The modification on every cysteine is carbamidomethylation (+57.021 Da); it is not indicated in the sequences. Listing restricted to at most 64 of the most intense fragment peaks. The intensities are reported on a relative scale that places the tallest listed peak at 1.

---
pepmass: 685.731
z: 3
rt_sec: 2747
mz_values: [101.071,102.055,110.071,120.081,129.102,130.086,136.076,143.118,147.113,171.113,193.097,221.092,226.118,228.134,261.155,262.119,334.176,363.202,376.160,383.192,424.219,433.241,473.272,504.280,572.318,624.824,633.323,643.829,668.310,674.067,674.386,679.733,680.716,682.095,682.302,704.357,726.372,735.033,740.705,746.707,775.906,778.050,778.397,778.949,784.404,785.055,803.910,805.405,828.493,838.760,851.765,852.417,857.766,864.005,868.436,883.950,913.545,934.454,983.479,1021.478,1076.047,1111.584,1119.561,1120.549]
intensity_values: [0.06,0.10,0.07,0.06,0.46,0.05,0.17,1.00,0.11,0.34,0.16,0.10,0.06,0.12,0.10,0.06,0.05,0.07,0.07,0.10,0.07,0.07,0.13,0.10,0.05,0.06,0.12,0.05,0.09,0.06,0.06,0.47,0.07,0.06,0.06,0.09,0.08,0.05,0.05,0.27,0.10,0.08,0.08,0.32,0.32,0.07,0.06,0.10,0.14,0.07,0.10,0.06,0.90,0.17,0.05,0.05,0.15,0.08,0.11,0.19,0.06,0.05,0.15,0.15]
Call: QTVAVGVIKSVEKKDPTGAK
Estimated probability: 0.90
PTMs: none | Calculated monoisotopic mass: 2054.1736 Da | Explained intensity: 26% | Bonds covered: 6 of 19 | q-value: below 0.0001 | Residues whose order the peaks leave open: Q1-T2, G6-D15, P16-A19
Identified fragments:
  101.071 a1
  102.055 Imm-E
  129.102 y1-H2O
  130.086 y1-NH3
  147.113 y1
  228.134 y5-H2O 2+
  383.192 b4-NH3
  473.272 y5
  679.733 precursor-H2O 3+
  778.949 y15 2+
  828.493 y16 2+
  864.005 y17 2+
  913.545 y18 2+
Likely co-fragmented peptide: AVGYLSGKTEETKEKVSETAEATANK, charge 4, m/z 686.10; its peaks: b2 171.113, y2 261.155, y4 433.241, b5 504.280, y6 633.323, y7 704.357, y8 805.405, y10 1021.478, y11 1120.549

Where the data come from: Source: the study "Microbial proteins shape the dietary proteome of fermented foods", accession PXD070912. Cleaved with trypsin. Which instrument and fragmentation? Orbitrap Exploris 480 and HCD.